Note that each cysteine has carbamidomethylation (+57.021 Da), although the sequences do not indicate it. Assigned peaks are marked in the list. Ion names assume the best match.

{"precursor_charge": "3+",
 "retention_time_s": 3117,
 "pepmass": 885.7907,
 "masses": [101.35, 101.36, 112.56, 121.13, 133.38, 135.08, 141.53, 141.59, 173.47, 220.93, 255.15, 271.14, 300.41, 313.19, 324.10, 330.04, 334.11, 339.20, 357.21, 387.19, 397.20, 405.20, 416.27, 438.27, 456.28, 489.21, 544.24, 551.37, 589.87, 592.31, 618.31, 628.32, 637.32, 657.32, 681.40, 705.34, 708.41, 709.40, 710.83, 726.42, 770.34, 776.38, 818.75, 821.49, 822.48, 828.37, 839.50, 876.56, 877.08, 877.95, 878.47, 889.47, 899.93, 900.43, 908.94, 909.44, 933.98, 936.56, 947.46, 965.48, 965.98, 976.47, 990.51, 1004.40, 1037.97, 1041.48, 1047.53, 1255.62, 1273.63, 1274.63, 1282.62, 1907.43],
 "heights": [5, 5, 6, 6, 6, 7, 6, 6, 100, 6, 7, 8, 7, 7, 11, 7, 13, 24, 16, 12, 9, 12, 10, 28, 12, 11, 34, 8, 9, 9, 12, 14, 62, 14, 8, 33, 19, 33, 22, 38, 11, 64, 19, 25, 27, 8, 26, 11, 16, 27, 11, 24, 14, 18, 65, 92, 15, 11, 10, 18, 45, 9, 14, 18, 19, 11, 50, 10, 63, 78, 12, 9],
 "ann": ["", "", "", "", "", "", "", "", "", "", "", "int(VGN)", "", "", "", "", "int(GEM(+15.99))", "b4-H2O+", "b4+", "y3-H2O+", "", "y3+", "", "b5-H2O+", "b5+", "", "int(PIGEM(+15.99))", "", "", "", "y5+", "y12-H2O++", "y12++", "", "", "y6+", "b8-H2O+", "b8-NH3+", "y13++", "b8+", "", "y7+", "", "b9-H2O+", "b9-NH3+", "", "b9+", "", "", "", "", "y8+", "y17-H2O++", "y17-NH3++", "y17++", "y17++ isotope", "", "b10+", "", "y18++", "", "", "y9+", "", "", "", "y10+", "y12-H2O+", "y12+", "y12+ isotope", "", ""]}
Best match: AALTVGNVLPIGEM(+15.99)PEGTIASNVEEK
Confidence in the match: near certain, 99%
Modified residues: oxidation on M14 | Theoretical neutral mass: 2654.3473 Da | Mass error: +1.1 ppm | Explained intensity: 66% | Cleavages seen: 14 of 25 | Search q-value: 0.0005 | Measured neutral mass: 2654.350 Da

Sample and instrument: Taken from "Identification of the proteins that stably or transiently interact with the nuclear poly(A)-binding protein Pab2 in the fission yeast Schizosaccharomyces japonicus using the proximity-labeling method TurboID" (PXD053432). Sample: Schizosaccharomyces japonicus. Sample details: material: vegetative cells; genotype: parental strain (untagged); treatment: no bait (parental control); extract: streptavidin enrichment of biotinylated proteins. Protease: trypsin. MS2 spectra: HCD, acquired on Orbitrap Fusion.